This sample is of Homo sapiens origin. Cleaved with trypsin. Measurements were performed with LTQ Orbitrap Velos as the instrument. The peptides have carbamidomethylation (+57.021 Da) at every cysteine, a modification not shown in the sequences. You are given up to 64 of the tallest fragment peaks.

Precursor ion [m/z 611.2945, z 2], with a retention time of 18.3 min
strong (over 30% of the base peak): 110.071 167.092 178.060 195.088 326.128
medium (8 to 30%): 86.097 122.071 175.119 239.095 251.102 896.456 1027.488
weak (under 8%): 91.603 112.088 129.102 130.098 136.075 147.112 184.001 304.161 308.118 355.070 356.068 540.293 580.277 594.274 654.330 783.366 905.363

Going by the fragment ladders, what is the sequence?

From precursor m/z 611.2945 and charge 2+, the neutral mass comes to 1220.574 Da.

y ladder, read from the C-terminal end, beginning with water plus a proton (19.018):
y1 175.119: +156.101 = R
y2 304.161: +129.042 = E
y4 540.293: +236.132 = maybe H + V; order not shown
y5 654.330: +114.037 = N
y6 783.366: +129.036 = E
y7 896.456: +113.090 = L/I
y8 1027.488: +131.032 = M
Last y -> MH+ (whole peptide): 194.09 = maybe G + H, or P + P; order not shown

b series read N-terminus first; origin at a proton (1.007):
b2 195.088: +194.081 = maybe G + H; order not shown
b3 326.128: +131.040 = M

These steps get as far as (194.081 Da)MLEN(236.132 Da)ER, leaving the gaps open. Mass does not tell L from I, so L stands for either.

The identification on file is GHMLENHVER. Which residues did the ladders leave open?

Gap 194.081 -> GH (194.080)
Gap 236.132 -> HV (236.127)
The whole peptide comes to 1220.572 Da, against 1220.574 measured.

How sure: 99%
Peak identities: y1 +R = 175.119; y2 +E = 304.161; y4 +HV = 540.293; y5 +N = 654.330; y6 +E = 783.366; y7 +L = 896.456; y8 +M = 1027.488; b2 +GH = 195.088; b3 +M = 326.128; b3-H2O = 308.118; a2 = 167.092; imm. L/I = 86.097; imm. H = 110.071; imm. R-NH3 = 112.088